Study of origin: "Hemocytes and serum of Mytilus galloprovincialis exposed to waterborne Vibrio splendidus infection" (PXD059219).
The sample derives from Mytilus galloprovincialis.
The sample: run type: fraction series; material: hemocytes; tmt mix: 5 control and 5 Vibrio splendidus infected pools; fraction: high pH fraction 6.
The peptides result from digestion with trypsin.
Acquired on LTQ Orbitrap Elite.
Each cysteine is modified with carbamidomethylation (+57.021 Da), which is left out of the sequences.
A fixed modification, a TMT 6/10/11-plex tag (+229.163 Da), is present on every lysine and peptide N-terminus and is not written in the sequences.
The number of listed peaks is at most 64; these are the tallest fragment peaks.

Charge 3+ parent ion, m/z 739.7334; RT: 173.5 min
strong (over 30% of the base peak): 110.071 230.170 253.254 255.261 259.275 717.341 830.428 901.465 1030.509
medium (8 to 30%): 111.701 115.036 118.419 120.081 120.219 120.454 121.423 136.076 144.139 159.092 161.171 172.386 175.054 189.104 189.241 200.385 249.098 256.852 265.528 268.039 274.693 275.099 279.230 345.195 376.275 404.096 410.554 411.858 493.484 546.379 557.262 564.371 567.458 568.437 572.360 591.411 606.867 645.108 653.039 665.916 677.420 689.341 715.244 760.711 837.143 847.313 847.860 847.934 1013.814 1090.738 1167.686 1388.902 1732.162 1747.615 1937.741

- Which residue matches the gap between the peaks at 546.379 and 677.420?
  The separation is 131.041, consistent with methionine (M) at residue mass 131.040.

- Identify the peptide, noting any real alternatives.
  DEGWLAEHM[Oxidation]LIMGLK (high, 95%)

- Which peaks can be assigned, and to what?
  110.071 -> immonium H, 159.092 -> immonium W, 230.170 -> cleaved tag, 345.195 -> b1, 376.275 -> y1, 546.379 -> y3, 677.420 -> y4, 689.341 -> a4, 717.341 -> b4, 830.428 -> b5, 901.465 -> b6, 1030.509 -> b7